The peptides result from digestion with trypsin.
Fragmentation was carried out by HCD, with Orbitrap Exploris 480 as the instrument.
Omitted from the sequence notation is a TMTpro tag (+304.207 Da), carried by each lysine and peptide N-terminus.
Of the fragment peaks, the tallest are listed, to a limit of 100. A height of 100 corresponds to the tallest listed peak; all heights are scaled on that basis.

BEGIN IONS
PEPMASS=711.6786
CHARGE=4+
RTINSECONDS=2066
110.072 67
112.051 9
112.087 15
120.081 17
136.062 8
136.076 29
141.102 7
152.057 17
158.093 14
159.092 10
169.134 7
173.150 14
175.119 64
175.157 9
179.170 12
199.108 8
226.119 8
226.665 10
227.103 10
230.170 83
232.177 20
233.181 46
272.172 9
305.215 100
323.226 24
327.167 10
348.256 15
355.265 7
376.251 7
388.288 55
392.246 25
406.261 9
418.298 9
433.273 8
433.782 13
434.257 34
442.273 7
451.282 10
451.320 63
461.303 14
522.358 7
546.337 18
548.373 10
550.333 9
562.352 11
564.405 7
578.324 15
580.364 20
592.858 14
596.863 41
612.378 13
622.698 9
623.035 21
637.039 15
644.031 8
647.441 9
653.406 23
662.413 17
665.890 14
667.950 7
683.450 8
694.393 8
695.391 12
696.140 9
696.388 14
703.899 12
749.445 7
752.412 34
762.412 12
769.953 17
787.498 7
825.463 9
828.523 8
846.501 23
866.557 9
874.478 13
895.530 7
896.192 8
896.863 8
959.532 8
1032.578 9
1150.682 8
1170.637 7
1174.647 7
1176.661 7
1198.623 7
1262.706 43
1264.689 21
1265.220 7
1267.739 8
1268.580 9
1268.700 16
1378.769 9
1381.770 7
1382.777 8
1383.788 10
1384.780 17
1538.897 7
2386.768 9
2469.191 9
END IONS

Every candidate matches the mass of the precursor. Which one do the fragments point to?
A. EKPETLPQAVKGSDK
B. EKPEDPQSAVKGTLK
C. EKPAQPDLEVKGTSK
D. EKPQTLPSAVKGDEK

Pick D, EKPQTLPSAVKGDEK. b and y ions matched in the spectrum: 4 for A, 6 for B, 4 for C and 13 for D.

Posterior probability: 0.99
Fragment annotation: 305.215: intact tag, 406.261: a1, 433.782: b2²⁺, 434.257: b1, 451.320: y1, 546.337: b4²⁺, 562.352: y2-H2O, 580.364: y2, 592.858: y5²⁺, 596.863: b5²⁺, 653.406: b6²⁺, 695.391: y3, 752.412: y4, 769.953: y9²⁺, 866.557: b2, 1538.897: y9